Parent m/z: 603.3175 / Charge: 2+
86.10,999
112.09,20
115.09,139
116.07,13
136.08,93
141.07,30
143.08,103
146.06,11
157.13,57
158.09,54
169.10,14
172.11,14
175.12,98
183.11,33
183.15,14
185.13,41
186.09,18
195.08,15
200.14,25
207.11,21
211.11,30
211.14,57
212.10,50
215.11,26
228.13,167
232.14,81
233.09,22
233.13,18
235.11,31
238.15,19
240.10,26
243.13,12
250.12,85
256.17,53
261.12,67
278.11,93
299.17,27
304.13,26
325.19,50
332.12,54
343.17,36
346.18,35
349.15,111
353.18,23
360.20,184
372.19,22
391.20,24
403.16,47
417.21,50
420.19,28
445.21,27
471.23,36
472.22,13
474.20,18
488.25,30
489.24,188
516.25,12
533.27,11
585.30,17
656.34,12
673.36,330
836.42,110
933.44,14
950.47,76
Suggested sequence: AAINYAIEQGR
ID confidence: high, 99%
Modified residues: none
Share of listed intensity explained: 81%
Protein match: Isocitrate dehydrogenase [NADP] (icd, A0A0B6AZU0)
Residues: 203-213
Taxon: Priestia megaterium
Order not fixed by the main ion series: A6-I7
Ions assigned: 86.10 [immonium L/I] | 112.09 [immonium R-NH3] | 115.09 [a2] | 136.08 [immonium Y] | 143.08 [b2] | 157.13 [int(AI-CO)] | 158.09 [y1-NH3] | 175.12 [y1] | 185.13 [int(AI)] | 186.09 [int(QG)] | 200.14 [int(IN-CO)] | 207.11 [int(YA-CO)] | 215.11 [y2-NH3] | 228.13 [int(IN)] | 232.14 [y2] | 235.11 [int(YA)] | 238.15 [b3-H2O] | 243.13 [int(IE)] | 250.12 [int(NY-CO)] | 256.17 [b3] | 278.11 [int(NY)] | 299.17 [int(AIN)] | 343.17 [y3-NH3] | 349.15 [int(NYA)] | 353.18 [b4-NH3] | 360.20 [y3] | 391.20 [int(INY)] | 471.23 [y4-H2O] | 489.24 [y4] | 516.25 [b5-NH3] | 533.27 [b5] | 585.30 [y5-NH3] | 656.34 [y6-NH3] | 673.36 [y6] | 836.42 [y7] | 933.44 [y8-NH3] | 950.47 [y8]

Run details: Species: Priestia megaterium NBRC 15308 = ATCC 14581. Proteomic analysis of Priestia megaterium cells on a Q Exactive mass spectrometer. Recorded for this sample: strain: NBRC 15308 (ATCC 14581). Digestion: trypsin. Acquisition instrument: Q Exactive.